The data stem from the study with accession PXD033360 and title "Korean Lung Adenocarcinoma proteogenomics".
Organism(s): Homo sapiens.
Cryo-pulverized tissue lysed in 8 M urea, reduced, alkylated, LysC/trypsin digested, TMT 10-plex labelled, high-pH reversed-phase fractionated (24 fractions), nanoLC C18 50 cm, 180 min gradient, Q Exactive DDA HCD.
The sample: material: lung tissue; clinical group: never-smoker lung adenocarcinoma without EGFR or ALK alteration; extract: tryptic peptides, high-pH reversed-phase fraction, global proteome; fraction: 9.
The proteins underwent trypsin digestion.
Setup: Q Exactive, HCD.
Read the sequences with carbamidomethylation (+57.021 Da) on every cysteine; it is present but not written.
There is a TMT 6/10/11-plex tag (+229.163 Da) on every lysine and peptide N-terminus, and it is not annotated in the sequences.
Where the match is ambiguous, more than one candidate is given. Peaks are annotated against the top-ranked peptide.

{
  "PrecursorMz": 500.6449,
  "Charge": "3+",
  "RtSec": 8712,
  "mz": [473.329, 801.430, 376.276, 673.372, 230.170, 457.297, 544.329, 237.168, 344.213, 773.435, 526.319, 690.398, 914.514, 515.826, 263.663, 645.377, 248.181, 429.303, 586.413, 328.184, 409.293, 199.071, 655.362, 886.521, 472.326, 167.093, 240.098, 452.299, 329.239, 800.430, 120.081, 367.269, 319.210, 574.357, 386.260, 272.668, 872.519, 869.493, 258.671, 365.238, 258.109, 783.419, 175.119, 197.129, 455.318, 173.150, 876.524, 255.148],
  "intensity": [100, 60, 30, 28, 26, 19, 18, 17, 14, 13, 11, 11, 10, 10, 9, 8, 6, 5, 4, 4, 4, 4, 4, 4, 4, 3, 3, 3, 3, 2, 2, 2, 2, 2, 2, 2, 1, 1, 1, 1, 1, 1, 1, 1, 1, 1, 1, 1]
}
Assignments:
376.276,y1 +K
473.329,y2 +P
237.168,y2^2
586.413,y3 +L
344.213,b1 +N
457.297,b2 +L
544.329,b3 +S
673.372,b4 +E
801.430,b5 +Q
914.514,b6 +L
455.318,y2-H2O
526.319,b3-H2O
655.362,b4-H2O
783.419,b5-H2O
429.303,a2
645.377,a4
773.435,a5
886.521,a6
240.098,EQ-H2O internal
258.109,EQ internal
230.170,intact tag
First choice: NLSEQLLPK
Estimated probability: 0.99
Formula: C62[13C]8H120N14[15N]2O19
Precursor mass error: +0.3 ppm
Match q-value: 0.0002
Source protein: Nck-associated protein 1-like (NCKAP1L, P55160)
Position in protein: 622-630
Protein's organism: Homo sapiens
Neutral mass: 1498.913 Da